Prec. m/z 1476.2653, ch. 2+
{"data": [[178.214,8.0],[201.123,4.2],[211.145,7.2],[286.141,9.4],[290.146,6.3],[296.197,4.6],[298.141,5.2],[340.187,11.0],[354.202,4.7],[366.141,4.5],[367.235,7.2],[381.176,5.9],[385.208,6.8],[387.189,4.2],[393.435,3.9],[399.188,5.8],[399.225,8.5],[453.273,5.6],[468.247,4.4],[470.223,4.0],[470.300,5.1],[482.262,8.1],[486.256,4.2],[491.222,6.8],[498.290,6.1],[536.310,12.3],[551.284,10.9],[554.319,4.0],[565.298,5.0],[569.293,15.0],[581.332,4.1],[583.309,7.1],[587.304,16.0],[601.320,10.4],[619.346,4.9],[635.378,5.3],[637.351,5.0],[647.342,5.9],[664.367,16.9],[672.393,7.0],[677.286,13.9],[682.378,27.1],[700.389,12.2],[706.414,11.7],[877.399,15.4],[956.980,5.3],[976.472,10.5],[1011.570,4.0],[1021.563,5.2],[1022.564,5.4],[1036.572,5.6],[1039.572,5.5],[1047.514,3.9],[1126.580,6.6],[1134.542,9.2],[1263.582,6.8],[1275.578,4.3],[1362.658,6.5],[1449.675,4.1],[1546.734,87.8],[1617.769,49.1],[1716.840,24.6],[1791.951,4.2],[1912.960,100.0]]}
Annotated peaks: 290.146 (y2), 491.222 (y4), 677.286 (y6), 877.399 (y8), 976.472 (y9), 1047.514 (y10), 1134.542 (y11), 1263.582 (y12), 1362.658 (y13), 1449.675 (y14), 1546.734 (y15), 1617.769 (y16), 1716.840 (y17), 1912.960 (y19), 956.980 (y19^2), 1126.580 (y22^2), 286.141 (b3), 385.208 (b4), 486.256 (b5), 587.304 (b6), 700.389 (b7), 1039.572 (b10), 468.247 (b5-18), 569.293 (b6-18), 682.378 (b7-18), 1021.563 (b10-18), 672.393 (a7), 1011.570 (a10), 201.123 (internal VT), 211.145 (internal LP), 296.197 (internal PVV), 340.187 (internal PLE), 367.235 (internal PVVA), 387.189 (internal VESA), 453.273 (internal LPLE), 536.310 (internal PLEPV), 635.378 (internal PLEPVV), 1022.564 (b10-18 isotope)
Top candidate: GLDVTTLPLEPVVAPSVESAVSLGESNN[+0.9840]R
Confidence: probable
Runners-up: GLDVTTLPLEPVVAPSVESAVSLGESN[+0.9840]NR - unlikely
Localization is not certain.
Chemical formula: C127H211N33O47 | Measured neutral mass: 2950.516 Da | Residues the ladder does not order: G1-D3, P8-E10, P11-V12, S22-L23, G24-E25, S26-N27, N28-R29

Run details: The origin of the sample is Borreliella burgdorferi. Recorded for this sample: run type: fraction series; strain: B31-5A4; extract: total proteome, high pH reversed-phase fractionation; fraction: fraction 2.